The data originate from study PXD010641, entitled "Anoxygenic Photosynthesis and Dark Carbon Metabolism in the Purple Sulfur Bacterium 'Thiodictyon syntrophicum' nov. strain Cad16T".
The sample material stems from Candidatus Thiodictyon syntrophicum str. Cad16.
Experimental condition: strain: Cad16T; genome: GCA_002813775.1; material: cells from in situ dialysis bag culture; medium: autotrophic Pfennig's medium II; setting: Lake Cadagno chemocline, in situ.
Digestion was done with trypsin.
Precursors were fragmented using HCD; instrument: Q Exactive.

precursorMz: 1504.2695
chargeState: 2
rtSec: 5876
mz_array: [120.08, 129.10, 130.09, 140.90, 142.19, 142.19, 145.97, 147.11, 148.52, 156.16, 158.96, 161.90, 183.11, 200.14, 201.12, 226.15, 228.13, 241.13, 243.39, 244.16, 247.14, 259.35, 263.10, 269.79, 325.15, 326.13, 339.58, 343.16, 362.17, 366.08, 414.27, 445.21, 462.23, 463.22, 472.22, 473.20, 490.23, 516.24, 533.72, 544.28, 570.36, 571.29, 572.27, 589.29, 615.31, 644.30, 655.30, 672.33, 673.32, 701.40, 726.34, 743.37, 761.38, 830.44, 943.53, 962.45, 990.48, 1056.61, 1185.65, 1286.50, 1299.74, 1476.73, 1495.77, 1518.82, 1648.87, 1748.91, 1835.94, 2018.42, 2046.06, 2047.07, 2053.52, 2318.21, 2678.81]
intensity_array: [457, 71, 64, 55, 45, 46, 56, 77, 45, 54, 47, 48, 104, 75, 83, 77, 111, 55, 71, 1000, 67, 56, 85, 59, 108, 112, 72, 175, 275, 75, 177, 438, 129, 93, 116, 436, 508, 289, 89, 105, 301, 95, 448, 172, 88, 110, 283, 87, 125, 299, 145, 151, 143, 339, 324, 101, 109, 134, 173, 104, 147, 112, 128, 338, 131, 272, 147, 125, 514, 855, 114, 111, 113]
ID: QVDFVTASNPLSTEGYIEIIEMGVAVPK (confident)
Chemical formula: C135H215N31O44S | Error: -0.5 ppm | Intensity explained: 74% | Cleavages seen: 19 of 27 | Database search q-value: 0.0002 | Taxon: Candidatus Thiodictyon | Order not shown by the fragments: Q1-V2, S8-N9, P10-L11, T13-E14, G15-I17, G23-V24, A25-V26
Peak annotations:
244.16 → y2
2047.07 → y19 isotope
2046.06 → y19
490.23 → b4
120.08 → immonium F
572.27 → b5-NH3
473.20 → b4-NH3
830.44 → y8
1518.82 → y14
943.53 → y9
570.36 → y6
701.40 → y7
362.17 → int VDF
1748.91 → y16
414.27 → y4
343.16 → b3
1185.65 → y11
589.29 → b5
743.37 → b7-H2O
1835.94 → y17
761.38 → b7
1056.61 → y10
462.23 → a4
673.32 → b6-NH3
472.22 → b4-H2O
326.13 → b3-NH3
228.13 → b2
2318.21 → y22
325.15 → b3-H2O
183.11 → int VT-H2O
962.45 → b9
571.29 → b5-H2O
463.22 → int DFVT
672.33 → b6-H2O
263.10 → int DF
201.12 → int VT
147.11 → y1
226.15 → y2-H2O
200.14 → a2
129.10 → y1-H2O
247.14 → int FV
130.09 → y1-NH3